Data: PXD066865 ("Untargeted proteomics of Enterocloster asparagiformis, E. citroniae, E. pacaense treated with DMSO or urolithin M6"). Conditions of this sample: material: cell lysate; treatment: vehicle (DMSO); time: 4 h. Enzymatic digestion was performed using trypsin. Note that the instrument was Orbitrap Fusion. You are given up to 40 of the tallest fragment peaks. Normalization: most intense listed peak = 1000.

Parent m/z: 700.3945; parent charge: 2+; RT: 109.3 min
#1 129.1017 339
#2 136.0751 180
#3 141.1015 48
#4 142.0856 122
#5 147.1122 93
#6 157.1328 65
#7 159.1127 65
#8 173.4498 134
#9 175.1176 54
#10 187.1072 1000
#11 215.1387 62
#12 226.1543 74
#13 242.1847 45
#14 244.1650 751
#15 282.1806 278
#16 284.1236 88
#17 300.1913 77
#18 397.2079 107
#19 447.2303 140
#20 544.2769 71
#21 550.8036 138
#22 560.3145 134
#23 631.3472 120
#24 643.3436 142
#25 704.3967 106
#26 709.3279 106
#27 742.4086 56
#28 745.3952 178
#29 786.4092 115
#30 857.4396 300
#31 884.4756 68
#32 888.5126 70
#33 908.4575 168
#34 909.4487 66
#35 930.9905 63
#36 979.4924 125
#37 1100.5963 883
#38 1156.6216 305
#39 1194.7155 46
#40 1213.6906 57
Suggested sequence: K(+58.01)LPDAIFVVDPK (75%)
Observed mass: 1398.774 Da
Marked peaks: {"129.10": "y1-H2O", "147.11": "y1", "159.11": "a1", "226.15": "y2-H2O", "244.17": "y2", "282.18": "b2-H2O", "284.12": "int PDA", "300.19": "b2", "397.21": "int LPDA", "544.28": "int PDAIF", "550.80": "y10++", "643.34": "int PDAIFV", "704.40": "y6", "888.51": "y8", "1100.60": "y10", "1156.62": "b10", "1213.69": "y11"}